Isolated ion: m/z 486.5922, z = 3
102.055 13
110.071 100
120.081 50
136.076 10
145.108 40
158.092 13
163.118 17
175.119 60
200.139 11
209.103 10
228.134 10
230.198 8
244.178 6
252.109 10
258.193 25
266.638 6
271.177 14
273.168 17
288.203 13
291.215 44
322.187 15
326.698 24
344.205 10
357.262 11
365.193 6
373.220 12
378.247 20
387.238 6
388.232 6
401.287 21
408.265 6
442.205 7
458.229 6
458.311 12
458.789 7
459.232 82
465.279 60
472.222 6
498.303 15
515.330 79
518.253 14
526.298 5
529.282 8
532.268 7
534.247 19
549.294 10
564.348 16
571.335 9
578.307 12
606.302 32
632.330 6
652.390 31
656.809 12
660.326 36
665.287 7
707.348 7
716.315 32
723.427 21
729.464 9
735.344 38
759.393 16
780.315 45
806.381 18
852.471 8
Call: [iTRAQ4plex]-QADFEAHNILR
Match confidence: 99%
Other candidates: none
Modified residues: an iTRAQ 4-plex tag on the N-terminus | Theoretical neutral mass: 1456.7545 Da | Mass error: +0.2 ppm | Explained intensity: 60% | Cleavages seen: 10 of 10 | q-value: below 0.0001 | Source protein: GMP synthase [glutamine-hydrolyzing] (Gmps, Q3THK7) | Protein's organism: Mus musculus | Residues the ladder does not order: none
Annotated peaks:
y1+: 175.119
y2+: 288.203
y3+: 401.287
y4+: 515.330
y5+: 652.390
y5++: 326.698
y6+: 723.427
y7+: 852.471
b1+: 273.168
b2+: 344.205
b3+: 459.232
b4+: 606.302
b5+: 735.344
b6+: 806.381
b7++: 472.222
y1-NH3+: 158.092
y2-NH3+: 271.177
y4-NH3+: 498.303
b3-NH3+: 442.205
a4+: 578.307
a5+: 707.348
internal-NI-CO: 200.139
internal-AH: 209.103
internal-NI: 228.134
internal-HN: 252.109
internal-HNI: 365.193
Imm-E: 102.055
Imm-H: 110.071
Imm-F: 120.081
intact tag: 145.108

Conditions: The sample derives from Mus musculus. Experimental condition: material: sperm; itraq mix: Cmtm4 knockout and wild type. The sample was digested using trypsin. Source instrument: Q Exactive.